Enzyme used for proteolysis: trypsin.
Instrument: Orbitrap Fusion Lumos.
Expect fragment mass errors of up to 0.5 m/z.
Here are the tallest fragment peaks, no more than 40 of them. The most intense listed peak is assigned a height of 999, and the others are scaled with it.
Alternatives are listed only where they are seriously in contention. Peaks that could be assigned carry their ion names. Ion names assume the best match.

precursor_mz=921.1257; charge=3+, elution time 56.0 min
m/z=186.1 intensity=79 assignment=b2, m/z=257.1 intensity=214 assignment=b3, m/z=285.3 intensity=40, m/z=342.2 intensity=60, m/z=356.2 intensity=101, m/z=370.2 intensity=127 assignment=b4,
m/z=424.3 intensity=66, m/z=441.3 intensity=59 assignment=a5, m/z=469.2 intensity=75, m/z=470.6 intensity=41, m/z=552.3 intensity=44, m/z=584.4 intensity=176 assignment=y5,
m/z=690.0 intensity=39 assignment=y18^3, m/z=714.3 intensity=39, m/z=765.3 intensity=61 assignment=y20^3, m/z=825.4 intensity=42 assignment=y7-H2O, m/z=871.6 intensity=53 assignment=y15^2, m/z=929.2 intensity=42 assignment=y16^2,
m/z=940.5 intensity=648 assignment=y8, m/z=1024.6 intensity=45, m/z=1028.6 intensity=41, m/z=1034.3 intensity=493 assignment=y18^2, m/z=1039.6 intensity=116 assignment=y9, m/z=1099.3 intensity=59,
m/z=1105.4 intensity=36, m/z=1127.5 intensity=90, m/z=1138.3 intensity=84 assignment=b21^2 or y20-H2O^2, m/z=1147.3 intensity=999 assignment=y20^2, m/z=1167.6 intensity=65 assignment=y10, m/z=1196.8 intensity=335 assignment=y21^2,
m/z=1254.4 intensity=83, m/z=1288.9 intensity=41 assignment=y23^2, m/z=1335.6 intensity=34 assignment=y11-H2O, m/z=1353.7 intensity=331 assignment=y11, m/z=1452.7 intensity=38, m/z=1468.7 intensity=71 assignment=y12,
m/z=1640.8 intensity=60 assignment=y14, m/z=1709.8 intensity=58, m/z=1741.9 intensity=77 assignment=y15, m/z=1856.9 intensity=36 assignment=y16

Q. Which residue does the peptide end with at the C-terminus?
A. Arginine (R).

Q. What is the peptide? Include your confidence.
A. GQAIVPEPLDTGDDWQVPC(+57.02)VPKSPR
Probability correct: 99%